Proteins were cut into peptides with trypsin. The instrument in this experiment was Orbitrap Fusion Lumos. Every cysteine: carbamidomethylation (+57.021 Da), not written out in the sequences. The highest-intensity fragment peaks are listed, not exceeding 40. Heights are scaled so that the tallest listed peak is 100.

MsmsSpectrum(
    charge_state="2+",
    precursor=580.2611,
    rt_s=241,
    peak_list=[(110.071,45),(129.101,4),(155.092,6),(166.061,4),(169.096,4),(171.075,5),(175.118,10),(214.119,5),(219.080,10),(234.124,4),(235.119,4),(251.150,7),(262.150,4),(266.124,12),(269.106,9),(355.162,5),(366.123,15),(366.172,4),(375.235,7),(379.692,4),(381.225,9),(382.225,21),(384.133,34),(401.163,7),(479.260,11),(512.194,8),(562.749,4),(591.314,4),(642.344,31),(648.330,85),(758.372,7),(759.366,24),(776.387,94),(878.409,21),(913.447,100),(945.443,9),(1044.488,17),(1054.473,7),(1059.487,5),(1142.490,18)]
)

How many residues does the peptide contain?
10 residues long.

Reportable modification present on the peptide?
No, there is none to report.

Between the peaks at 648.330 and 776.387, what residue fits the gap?
Here the gap is 128.057, a match for glutamine (Q) with its residue mass of 128.059.

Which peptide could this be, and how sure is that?
DMHQGSELSR - confident

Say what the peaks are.
110.071	Imm-H
175.118	y(1)
219.080	a(2)
262.150	y(2)
266.124	int HQ
269.106	int MH
366.123	b(3)-H2O
375.235	y(3)
379.692	y(7)-H2O++
384.133	b(3)
512.194	b(4)
591.314	y(5)
648.330	y(6)
758.372	y(7)-H2O
759.366	y(7)-NH3
776.387	y(7)
913.447	y(8)
1044.488	y(9)